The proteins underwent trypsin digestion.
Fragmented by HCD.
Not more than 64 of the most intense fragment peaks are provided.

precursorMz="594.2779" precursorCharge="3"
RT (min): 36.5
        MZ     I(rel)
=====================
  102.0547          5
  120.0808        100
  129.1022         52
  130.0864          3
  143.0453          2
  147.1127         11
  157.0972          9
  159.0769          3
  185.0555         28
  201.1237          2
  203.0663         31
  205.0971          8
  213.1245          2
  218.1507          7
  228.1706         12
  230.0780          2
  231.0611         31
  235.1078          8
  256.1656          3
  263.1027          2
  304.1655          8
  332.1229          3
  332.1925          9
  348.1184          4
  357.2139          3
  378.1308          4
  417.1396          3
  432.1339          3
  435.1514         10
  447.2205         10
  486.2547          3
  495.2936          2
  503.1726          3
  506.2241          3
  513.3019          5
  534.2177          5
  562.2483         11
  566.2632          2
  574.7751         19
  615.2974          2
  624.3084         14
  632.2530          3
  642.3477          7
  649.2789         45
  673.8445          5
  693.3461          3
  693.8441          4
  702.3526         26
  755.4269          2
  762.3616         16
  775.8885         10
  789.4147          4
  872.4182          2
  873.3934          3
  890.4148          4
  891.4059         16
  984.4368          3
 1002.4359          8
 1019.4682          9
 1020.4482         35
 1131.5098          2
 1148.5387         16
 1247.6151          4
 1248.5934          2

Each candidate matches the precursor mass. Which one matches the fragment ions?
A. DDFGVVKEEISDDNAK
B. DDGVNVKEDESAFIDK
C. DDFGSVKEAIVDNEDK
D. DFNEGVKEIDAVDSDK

Result: A, DDFGVVKEEISDDNAK. Matched b and y ions per candidate: 21 for A, 3 for B, 7 for C and 2 for D.

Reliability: 99%
Marked peaks:
ion	m/z
imm. F	120.0808
y1-H2O	129.1022
y6	649.2789
y9	1020.4482
b2	231.0611
a2	203.0663
y13++	702.3526
y10++	574.7751
y8	891.4059
y7	762.3616
y10	1148.5387
y11++	624.3084
int(VK)	228.1706
y1	147.1127
y5	562.2483
y4	447.2205
y14++	775.8885
b4	435.1514
y3	332.1925
b9	1019.4682
int(GV)	157.0972
int(FGV)	304.1655
int(DF-CO)	235.1078
int(FG)	205.0971
b9-NH3	1002.4359
y2	218.1507
y12++	673.8445
b5	534.2177
imm. E	102.0547
y13-NH3++	693.8441
b3	378.1308
y11	1247.6151
a5	506.2241
b8-NH3	873.3934
int(VKEE)	486.2547
b4-H2O	417.1396
y1-NH3	130.0864
int(VKE)	357.2139
int(GVV)	256.1656
y6-NH3	632.2530
y13-H2O++	693.3461
int(SDDN)	432.1339
y10-NH3++	566.2632
b8-H2O	872.4182
y11-H2O++	615.2974
y10-NH3	1131.5098
y2-NH3	201.1237
int(DN)	230.0780
int(DF)	263.1027